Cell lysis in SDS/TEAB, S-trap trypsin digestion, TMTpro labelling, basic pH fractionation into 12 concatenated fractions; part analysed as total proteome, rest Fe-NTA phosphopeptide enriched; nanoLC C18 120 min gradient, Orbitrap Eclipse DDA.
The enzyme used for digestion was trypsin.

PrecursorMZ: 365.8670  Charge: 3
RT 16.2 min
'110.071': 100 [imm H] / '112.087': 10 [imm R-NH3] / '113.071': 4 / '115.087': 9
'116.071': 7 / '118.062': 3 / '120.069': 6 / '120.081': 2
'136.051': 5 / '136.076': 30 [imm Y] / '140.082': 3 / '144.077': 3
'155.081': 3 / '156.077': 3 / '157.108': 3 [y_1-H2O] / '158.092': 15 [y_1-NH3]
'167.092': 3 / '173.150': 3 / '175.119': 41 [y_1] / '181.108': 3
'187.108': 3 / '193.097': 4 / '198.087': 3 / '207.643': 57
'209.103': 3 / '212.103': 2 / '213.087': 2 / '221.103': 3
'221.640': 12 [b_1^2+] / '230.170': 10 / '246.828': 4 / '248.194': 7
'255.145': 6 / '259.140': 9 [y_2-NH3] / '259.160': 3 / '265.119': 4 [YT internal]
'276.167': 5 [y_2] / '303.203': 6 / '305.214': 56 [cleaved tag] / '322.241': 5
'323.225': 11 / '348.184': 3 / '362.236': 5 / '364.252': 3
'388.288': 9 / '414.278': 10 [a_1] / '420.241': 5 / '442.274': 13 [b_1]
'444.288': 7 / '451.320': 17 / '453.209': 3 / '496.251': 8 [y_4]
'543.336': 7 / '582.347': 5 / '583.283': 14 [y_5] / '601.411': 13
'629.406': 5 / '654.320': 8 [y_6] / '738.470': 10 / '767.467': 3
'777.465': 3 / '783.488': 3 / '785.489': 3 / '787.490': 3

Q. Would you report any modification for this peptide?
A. Yes. On the peptide: a TMTpro tag on the N-terminus.

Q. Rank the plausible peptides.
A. (+304.21)-HASGYTR
Estimated confidence: 99%

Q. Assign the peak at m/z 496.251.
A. m/z 496.251 corresponds to y_4, i.e. the last 4 residues (GYTR), charge 1+.

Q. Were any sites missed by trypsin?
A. No missed sites.

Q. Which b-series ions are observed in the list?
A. b1.

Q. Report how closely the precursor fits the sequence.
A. Theory gives m/z 365.8671; the error is then -0.2 ppm.